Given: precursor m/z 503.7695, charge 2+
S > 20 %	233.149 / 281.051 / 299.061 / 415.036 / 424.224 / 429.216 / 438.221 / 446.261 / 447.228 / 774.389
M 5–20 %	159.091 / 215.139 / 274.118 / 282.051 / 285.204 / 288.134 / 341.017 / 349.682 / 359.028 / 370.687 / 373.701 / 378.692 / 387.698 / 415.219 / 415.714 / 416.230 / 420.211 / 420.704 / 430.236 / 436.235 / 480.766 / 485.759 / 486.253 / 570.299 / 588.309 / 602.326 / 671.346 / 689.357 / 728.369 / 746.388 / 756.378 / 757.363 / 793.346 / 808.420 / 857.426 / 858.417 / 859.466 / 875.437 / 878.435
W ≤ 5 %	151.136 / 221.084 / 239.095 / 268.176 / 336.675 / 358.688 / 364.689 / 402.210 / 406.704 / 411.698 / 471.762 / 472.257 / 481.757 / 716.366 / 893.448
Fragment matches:
y2 +TL: 233.149
y7: 878.435
b2 +KR: 285.204
b5 +SES: 588.309
b6 +W: 774.389
b6 2+: 387.698
b7 +T: 875.437
b7 2+: 438.221
y2-H2O: 215.139
b2-NH3: 268.176
b5-H2O: 570.299
b6-H2O: 756.378
b6-NH3: 757.363
b6-H2O 2+: 378.692
b7-H2O: 857.426
b7-NH3: 858.417
b7-H2O 2+: 429.216
a6: 746.388
int(SW): 274.118
int(WT): 288.134
W immonium: 159.091
Shortlist:
1. KRSESWTL, 99%
PTMs: none
Monoisotopic mass: 1005.5243 Da
Mass error: +0.1 ppm
Backbone bonds with an ion: 5 of 7
From protein: E3 ubiquitin-protein ligase TRIM22 (TRIM22, Q8IYM9)
Location: 257-264
Measured neutral mass: 1005.524 Da

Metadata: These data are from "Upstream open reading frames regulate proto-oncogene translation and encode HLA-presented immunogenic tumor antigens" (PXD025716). Sample species: Homo sapiens. Sample details: material: CD34-enriched hematopoietic progenitor cells from mobilized blood; clinical group: benign (no hematological malignancy); extract: HLA class I peptides (W6/32 immunoaffinity); method: nano-LC-MS/MS, Orbitrap Fusion Lumos, CID, positive. The analysis was done without digesting the sample with a protease. MS2 fragmentation method: CID.